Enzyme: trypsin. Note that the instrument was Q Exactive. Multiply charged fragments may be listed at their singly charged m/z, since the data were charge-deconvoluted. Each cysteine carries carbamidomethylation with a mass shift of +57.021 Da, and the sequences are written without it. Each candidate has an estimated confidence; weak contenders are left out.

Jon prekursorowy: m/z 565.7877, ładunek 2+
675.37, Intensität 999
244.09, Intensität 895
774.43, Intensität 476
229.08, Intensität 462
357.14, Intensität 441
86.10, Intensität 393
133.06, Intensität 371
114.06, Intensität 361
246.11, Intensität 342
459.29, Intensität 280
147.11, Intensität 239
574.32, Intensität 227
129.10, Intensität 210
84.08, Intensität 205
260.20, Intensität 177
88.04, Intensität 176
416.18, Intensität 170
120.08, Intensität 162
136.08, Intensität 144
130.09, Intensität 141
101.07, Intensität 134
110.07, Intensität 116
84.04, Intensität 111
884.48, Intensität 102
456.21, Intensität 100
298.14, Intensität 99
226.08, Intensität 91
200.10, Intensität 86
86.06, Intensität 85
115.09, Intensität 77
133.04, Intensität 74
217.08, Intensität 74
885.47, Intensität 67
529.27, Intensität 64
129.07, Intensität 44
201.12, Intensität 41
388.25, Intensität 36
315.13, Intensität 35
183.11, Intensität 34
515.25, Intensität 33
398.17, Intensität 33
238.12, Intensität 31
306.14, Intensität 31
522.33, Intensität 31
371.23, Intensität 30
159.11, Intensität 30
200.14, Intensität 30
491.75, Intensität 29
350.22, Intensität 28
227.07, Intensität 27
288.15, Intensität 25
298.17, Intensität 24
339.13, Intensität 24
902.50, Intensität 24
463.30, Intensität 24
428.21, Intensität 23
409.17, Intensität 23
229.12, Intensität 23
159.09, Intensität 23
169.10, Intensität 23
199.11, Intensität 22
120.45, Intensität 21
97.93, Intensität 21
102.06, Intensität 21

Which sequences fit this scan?
(ac)-ADQVTDAQIK
Probability correct: 99%

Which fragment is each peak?
imm Q-NH3 84.04, imm K-NH3 84.08, a1 86.06, imm L/I 86.10, imm D 88.04, imm Q 101.07, b1 114.06, y1-H2O 129.10, y1-NH3 130.09, y1 147.11, internal-VT-H2O 183.11, internal-AQ 200.10, internal-VT 201.12, internal-TD 217.08, b2 229.08, internal-DQ 244.09, y2 260.20, internal-DAQ 315.13, b3-H2O 339.13, b3 357.14, y3-NH3 371.23, y3 388.25, internal-TDAQ 416.18, b4 456.21, y4 459.29, y5 574.32, y6 675.37, y7 774.43, y8-H2O 884.48, y8-NH3 885.47, y8 902.50

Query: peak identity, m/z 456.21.
The ion b4 accounts for m/z 456.21: the first 4 residues (ADQV), charge 1+.